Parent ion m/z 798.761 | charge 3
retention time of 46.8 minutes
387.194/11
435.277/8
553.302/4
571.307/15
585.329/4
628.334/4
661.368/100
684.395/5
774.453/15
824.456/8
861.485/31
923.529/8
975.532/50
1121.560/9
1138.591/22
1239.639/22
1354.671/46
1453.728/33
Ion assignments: 435.277 = y3 +FLR | 661.368 = y5 +PE | 774.453 = y6 +L | 861.485 = y7 +S | 975.532 = y8 +N | 1138.591 = y9 +Y | 1239.639 = y10 +T | 1354.671 = y11 +D | 1453.728 = y12 +V | 387.194 = b4 | 571.307 = b6 +IA | 684.395 = b7 +L | 1121.560 = y9-NH3 | 553.302 = b6-H2O | 824.456 = b9-H2O | 923.529 = b10-H2O
Putative peptide: VSEAIALGTVVDTYNSLPEFLR (confident)
PTMs: none
Formula: C108H172N26O35
Bond coverage: 12 of 21
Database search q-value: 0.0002
Neutral mass: 2393.261 Da

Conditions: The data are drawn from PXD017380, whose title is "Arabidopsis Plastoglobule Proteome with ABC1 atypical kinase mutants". The sample comes from Arabidopsis thaliana. Conditions of this sample: strain: Col-0; time: 2.5 weeks growth; medium: soil, 16 hour photoperiod. Digestion of the proteins employed trypsin. Spectra were acquired on Q Exactive.